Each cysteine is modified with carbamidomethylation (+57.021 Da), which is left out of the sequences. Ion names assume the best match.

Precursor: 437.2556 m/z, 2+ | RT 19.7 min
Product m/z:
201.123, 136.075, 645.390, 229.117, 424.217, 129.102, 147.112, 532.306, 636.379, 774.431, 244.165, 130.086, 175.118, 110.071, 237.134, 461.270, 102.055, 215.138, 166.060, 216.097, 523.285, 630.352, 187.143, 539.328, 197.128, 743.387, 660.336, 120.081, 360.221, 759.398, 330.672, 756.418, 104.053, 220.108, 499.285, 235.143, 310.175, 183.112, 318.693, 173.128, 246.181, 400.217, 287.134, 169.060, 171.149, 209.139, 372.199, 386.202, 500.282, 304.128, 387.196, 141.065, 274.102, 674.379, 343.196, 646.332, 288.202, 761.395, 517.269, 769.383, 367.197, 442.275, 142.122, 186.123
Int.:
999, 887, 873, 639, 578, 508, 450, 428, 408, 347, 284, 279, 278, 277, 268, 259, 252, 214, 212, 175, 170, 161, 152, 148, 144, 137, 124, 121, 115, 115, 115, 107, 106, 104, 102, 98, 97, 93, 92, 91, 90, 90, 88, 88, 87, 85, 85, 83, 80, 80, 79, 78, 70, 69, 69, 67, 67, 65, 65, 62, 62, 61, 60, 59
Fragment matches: 102.055: imm(E) | 129.102: y1-H2O | 130.086: y1-NH3 | 147.112: y1 | 201.123: a2 | 229.117: b2 | 246.181: y2 | 287.134: int(ATN) | 343.196: y3-NH3 | 360.221: y3 | 386.202: int(ATNV) | 400.217: int(LATN) | 461.270: y4 | 532.306: y5 | 645.390: y6 | 756.418: y7-H2O | 774.431: y7
Match: VELATNVK
Chance of being right: 0.99
Not ruled out: n/a
Mods: none; Elemental formula: C38H68N10O13; Theoretical neutral mass: 872.4967 Da; Precursor mass error: -0.1 ppm; Intensity explained: 44%; Bond coverage: 7 of 7; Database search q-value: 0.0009; Protein: Protocadherin-like protein (LOC116305706, A0A6P8J133); Residues: 1065-1072; Neutral mass: 872.497 Da; Order not fixed by the main ion series: none

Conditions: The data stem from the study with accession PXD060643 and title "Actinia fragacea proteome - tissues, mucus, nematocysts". The sample derives from Actinia fragacea. Sample details: extract: SDT buffer protein extract, trypsin digest. Protease used: trypsin. The experiment used Q Exactive HF as its mass spectrometer.